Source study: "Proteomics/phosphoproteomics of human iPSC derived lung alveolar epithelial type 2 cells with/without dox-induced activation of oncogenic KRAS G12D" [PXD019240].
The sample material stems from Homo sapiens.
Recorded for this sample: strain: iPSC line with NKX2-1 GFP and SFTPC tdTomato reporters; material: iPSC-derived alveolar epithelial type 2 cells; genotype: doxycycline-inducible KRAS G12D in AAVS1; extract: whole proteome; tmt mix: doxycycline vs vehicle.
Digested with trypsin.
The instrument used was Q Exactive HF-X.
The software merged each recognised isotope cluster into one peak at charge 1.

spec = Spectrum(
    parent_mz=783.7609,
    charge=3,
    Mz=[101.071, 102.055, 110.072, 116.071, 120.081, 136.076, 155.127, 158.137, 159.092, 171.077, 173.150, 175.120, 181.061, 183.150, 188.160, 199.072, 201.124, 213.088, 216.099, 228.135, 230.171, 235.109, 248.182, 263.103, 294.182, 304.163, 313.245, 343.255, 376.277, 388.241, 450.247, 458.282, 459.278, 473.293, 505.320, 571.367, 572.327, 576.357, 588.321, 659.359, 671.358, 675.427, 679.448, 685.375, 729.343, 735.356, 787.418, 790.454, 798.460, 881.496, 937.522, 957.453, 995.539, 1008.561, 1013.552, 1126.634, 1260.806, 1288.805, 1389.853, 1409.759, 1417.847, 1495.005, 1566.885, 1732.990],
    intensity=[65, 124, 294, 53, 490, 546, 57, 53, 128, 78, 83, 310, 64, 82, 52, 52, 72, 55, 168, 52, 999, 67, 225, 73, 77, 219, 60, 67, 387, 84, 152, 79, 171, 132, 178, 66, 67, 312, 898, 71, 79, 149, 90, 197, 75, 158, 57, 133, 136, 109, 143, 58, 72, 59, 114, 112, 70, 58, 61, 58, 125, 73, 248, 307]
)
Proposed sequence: K(tmt)DDPLTNLNTAFDVAEK(tmt) (confidence 0.98)
Mods: a TMT 6/10/11-plex tag on K1 and a TMT 6/10/11-plex tag on K17 | Calculated monoisotopic mass: 2348.2629 Da | Precursor error: -0.9 ppm | Bonds covered: 13 of 16 | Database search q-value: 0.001 | Species: Homo sapiens | Precursor neutral mass: 2348.261 Da
Marked peaks:
* 102.055 = imm(E)
* 120.081 = imm(F)
* 230.171 = tag ion
* 376.277 = y1
* 473.293 = b2
* 505.320 = y2
* 576.357 = y3
* 588.321 = b3
* 675.427 = y4
* 685.375 = b4
* 790.454 = y5
* 798.460 = b5
* 937.522 = y6
* 995.539 = b7-H2O
* 1008.561 = y7
* 1013.552 = b7
* 1126.634 = b8